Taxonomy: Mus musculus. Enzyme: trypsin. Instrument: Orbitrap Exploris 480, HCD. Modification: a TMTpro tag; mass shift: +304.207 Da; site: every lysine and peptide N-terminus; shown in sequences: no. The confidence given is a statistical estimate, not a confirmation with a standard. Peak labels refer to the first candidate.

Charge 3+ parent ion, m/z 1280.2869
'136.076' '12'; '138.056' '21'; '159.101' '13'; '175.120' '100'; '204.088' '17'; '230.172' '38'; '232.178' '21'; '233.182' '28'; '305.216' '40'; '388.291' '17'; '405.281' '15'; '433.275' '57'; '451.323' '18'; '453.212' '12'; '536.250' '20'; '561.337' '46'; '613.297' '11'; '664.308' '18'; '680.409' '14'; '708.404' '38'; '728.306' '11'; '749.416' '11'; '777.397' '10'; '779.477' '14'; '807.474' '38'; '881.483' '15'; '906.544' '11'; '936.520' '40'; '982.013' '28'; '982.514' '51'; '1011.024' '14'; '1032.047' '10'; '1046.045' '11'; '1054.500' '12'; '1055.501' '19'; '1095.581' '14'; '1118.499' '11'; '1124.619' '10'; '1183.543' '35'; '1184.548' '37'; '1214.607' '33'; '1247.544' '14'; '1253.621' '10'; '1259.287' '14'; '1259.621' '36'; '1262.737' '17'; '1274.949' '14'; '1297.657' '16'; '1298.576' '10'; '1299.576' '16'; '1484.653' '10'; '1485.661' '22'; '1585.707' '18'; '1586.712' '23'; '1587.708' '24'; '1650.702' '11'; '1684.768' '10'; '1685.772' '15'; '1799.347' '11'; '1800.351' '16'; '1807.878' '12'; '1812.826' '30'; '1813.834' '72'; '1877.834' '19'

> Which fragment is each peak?
imm. Y 136.08 | y1 175.12 | cleaved tag 305.22 | a1 405.28 | b1 433.28 | y3 453.21 | y4-CH4SO 536.25 | b2 561.34 | y5-CH4SO 664.31 | a3 680.41 | b3 708.40 | y5 728.31 | int(DKNS) 749.42 | y6-CH4SO 777.40 | a4 779.48 | b4 807.47 | b5 936.52 | b11^2 982.01 | b11^2 M+1 982.51 | b13^2 1046.05 | y8-CH4SO 1054.50 | b14^2 1095.58 | y8 1118.50 | y9-CH4SO 1183.54 | y9-CH4SO M+1 1184.55 | b7 1214.61 | y9 1247.54 | y10-CH4SO 1298.58 | y11-CH4SO 1484.65 | y12-CH4SO 1585.71 | y12-CH4SO M+1 1586.71 | y12-CH4SO M+2 1587.71 | y13-CH4SO 1684.77 | y13-CH4SO M+1 1685.77 | y15-CH4SO 1812.83

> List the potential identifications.
  QQFVEYDKNSDGAVTWDEYNIQM(+15.99)YDR (secure)

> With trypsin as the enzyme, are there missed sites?
n = 1; after K8.

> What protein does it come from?
Reticulocalbin-2 (Rcn2, Q8BP92), residues 107 to 132.

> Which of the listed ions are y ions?
y1, y3, y5, y8 and y9.